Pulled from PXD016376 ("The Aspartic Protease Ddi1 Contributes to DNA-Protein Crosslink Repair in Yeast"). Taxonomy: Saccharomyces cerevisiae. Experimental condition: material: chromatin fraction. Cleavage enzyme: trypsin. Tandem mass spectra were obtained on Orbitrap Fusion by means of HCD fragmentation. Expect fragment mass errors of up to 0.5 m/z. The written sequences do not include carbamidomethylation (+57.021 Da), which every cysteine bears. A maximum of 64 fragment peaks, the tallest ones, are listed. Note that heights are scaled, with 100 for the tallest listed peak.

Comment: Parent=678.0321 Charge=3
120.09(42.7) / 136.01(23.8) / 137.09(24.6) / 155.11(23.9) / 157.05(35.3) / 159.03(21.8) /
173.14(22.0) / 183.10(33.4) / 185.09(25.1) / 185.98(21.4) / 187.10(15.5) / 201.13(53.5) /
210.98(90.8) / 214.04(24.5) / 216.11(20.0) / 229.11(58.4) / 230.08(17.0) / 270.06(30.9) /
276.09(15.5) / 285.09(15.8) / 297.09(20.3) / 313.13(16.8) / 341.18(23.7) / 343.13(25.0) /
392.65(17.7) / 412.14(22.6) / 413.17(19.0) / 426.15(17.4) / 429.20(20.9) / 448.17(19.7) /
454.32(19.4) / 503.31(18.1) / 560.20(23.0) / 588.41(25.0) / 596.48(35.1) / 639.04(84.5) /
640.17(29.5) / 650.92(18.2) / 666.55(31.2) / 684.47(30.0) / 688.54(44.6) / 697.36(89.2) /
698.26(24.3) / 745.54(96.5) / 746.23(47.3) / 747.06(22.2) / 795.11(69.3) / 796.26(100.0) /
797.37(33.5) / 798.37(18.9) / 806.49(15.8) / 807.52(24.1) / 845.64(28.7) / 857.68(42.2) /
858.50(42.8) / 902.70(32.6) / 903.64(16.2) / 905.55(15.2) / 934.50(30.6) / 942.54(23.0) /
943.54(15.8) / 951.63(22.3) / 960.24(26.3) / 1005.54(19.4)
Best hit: LDNTVNVTGLAHITEIADK(+8.01)
Estimated confidence: high
Modifications: a heavy SILAC label on K19 | Calculated mass: 2031.0728 Da | Bonds covered: 16 of 18
Peak annotations:
120.09(42.7) "?" / 136.01(23.8) "?" / 137.09(24.6) "y1-H2O" / 155.11(23.9) "y1" / 157.05(35.3) "?" / 159.03(21.8) "?" /
173.14(22.0) "?" / 183.10(33.4) "?" / 185.09(25.1) "?" / 185.98(21.4) "?" / 187.10(15.5) "?" / 201.13(53.5) "a2" /
210.98(90.8) "?" / 214.04(24.5) "?" / 216.11(20.0) "?" / 229.11(58.4) "b2" / 230.08(17.0) "?" / 270.06(30.9) "y2" /
276.09(15.5) "?" / 285.09(15.8) "?" / 297.09(20.3) "?" / 313.13(16.8) "?" / 341.18(23.7) "y3" / 343.13(25.0) "b3" /
392.65(17.7) "y11+++" / 412.14(22.6) "?" / 413.17(19.0) "?" / 426.15(17.4) "b4-H2O" / 429.20(20.9) "?" / 448.17(19.7) "?" /
454.32(19.4) "y4" / 503.31(18.1) "y9++" / 560.20(23.0) "y10++" / 588.41(25.0) "y11++" / 596.48(35.1) "?" / 639.04(84.5) "y12++" /
640.17(29.5) "?" / 650.92(18.2) "?" / 666.55(31.2) "?" / 684.47(30.0) "y6" / 688.54(44.6) "y13++" / 697.36(89.2) "?" /
698.26(24.3) "?" / 745.54(96.5) "y14++" / 746.23(47.3) "?" / 747.06(22.2) "?" / 795.11(69.3) "y15++" / 796.26(100.0) "?" /
797.37(33.5) "?" / 798.37(18.9) "?" / 806.49(15.8) "?" / 807.52(24.1) "?" / 845.64(28.7) "y16++" / 857.68(42.2) "?" /
858.50(42.8) "?" / 902.70(32.6) "y17++" / 903.64(16.2) "?" / 905.55(15.2) "?" / 934.50(30.6) "y8" / 942.54(23.0) "?" /
943.54(15.8) "?" / 951.63(22.3) "?" / 960.24(26.3) "y18++" / 1005.54(19.4) "y9"